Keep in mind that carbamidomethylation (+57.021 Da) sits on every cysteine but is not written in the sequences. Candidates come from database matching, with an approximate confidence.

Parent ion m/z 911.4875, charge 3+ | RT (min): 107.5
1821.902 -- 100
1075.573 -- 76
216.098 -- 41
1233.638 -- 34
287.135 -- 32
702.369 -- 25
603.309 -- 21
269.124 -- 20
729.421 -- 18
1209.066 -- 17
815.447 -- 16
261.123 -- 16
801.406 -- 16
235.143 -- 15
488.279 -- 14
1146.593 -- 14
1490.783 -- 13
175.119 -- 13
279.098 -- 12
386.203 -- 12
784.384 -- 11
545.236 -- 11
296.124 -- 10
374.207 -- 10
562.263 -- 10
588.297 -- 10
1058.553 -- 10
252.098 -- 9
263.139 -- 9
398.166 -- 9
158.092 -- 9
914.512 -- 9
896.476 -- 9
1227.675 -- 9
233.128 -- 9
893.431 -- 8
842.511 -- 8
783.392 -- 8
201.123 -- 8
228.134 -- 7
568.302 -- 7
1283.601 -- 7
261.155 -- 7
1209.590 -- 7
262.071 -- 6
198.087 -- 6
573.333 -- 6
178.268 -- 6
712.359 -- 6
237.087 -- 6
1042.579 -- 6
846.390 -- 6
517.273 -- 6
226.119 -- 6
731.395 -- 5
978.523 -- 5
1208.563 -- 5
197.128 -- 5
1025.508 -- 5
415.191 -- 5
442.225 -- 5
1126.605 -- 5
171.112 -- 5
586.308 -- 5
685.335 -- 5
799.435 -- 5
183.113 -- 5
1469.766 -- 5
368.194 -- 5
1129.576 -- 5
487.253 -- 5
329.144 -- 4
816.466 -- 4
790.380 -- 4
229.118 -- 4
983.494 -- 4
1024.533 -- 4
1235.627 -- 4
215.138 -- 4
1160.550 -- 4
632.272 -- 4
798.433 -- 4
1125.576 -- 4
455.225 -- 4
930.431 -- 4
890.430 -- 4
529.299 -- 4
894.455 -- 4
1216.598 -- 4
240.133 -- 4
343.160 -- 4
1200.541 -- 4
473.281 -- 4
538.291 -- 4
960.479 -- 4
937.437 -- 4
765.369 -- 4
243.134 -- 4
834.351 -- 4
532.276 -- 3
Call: NTAVGSSLAISQLGSISAPYIVDNLNK
Confidence: very high, 99%
Competing matches: none
PTMs: none
Precursor error: +0.5 ppm
Share of listed intensity explained: 50%
Cleavages seen: 15 of 26
Order taken from the database: N1-T2, G5-A9, I10-Q12, G14-I16, N24-L25, N26-K27
Annotation: 171.112: int AV, 183.113: int SL-H2O, 198.087: b2-H2O, 201.123: int SL, 216.098: b2, 228.134: int NL, 233.128: int PY-CO, 261.123: int PY, 261.155: y2, 269.124: b3-H2O, 287.135: b3, 329.144: int VDN, 343.160: int DNL, 368.194: b4-H2O, 374.207: int PYI, 386.203: b4, 442.225: int IVDN, 488.279: y4, 538.291: y9^2, 588.297: int PYIVD, 603.309: y5, 702.369: y6, 712.359: b8-H2O, 783.392: b9-H2O, 784.384: b9-NH3, 798.433: y7-NH3, 801.406: b9, 815.447: y7, 896.476: b10-H2O, 978.523: y8, 1058.553: y9-NH3, 1075.573: y9, 1129.576: b12, 1146.593: y10, 1216.598: y11-NH3, 1233.638: y11, 1490.783: y14

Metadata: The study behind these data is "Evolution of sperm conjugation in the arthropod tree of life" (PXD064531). Experimental condition: organism: Cuerna striata; material: spermatostyles (pooled from several males); extract: SDS-PAGE gel slice, in-gel tryptic digest; fraction: gel slice 4. For digestion, trypsin was used. Instrument: Orbitrap Fusion Lumos.